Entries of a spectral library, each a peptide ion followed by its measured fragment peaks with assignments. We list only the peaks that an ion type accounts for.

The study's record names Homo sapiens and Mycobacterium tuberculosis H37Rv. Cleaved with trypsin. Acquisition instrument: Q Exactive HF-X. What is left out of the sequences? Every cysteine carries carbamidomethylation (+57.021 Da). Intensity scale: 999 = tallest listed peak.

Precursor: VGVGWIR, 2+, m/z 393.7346
129.102	144	a2
157.097	208	b2
158.092	27	y1-NH3
159.092	31	immonium W
175.119	195	y1
271.176	73	y2-NH3
288.203	54	y2
457.257	28	y3-NH3
474.282	89	y3
514.280	34	y4-NH3
531.303	704	y4
630.371	259	y5
670.366	35	y6-NH3
687.393	999	y6
P(correct): 98%

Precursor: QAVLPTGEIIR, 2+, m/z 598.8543
101.071	69	a1
172.108	121	a2
175.119	262	y1
182.092	154	b2-H2O
200.103	218	b2
281.160	169	b3-H2O
282.145	88	b3-NH3
284.196	67	internal AVL
294.181	87	y5 2+
299.171	273	b3
393.230	87	y7 2+
394.244	102	b4-H2O
587.352	71	y5
589.846	134	p-H2O 2+
785.451	999	y7
898.536	289	y8
997.596	208	y9
P(correct): 99%